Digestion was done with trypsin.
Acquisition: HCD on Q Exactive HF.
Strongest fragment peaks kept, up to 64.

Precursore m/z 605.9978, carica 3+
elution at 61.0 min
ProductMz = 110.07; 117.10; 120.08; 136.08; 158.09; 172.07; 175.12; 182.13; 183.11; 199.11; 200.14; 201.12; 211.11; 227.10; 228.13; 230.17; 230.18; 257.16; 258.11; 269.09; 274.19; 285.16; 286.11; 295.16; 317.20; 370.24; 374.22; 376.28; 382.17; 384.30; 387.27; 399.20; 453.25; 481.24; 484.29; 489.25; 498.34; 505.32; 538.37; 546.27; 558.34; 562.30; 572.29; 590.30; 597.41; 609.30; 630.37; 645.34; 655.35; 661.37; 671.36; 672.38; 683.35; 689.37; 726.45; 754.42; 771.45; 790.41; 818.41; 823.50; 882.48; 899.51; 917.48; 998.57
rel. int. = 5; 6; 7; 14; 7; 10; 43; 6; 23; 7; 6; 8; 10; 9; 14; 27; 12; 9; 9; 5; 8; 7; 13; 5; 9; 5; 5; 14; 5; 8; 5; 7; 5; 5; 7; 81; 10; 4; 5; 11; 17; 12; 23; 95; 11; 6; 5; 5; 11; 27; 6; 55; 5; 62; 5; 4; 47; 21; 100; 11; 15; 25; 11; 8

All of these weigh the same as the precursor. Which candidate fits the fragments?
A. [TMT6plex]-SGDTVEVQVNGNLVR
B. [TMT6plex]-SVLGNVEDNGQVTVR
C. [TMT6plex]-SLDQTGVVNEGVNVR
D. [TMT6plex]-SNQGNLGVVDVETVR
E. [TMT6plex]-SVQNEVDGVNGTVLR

A - [TMT6plex]-SGDTVEVQVNGNLVR. b and y ions matched: 15 for A, 3 for B, 3 for C, 3 for D and 3 for E.

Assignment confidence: near certain
Interpreted peaks: b6 818.41, b4 590.30, b3 489.25, b5 689.37, y6 672.38, y7 771.45, y1 175.12, intact tag 230.17, a5 661.37, y8 899.51, int TV-H2O 183.11, b4-H2O 572.29, a6 790.41, y5 558.34, y8-NH3 882.48, int VQ 228.13, int NGN 286.11, a4 562.30, y6-NH3 655.35, b7 917.48, int NG 172.07, y2-NH3 257.16, b1 317.20, int TV 201.12, y2 274.19, y9 998.57, int QVNG 399.20, int GNL 285.16, y4-NH3 484.29, y1-NH3 158.09, int VQ-CO 200.14, b5-H2O 671.36, b2 374.22, y3-NH3 370.24, y3 387.27, y7-NH3 754.42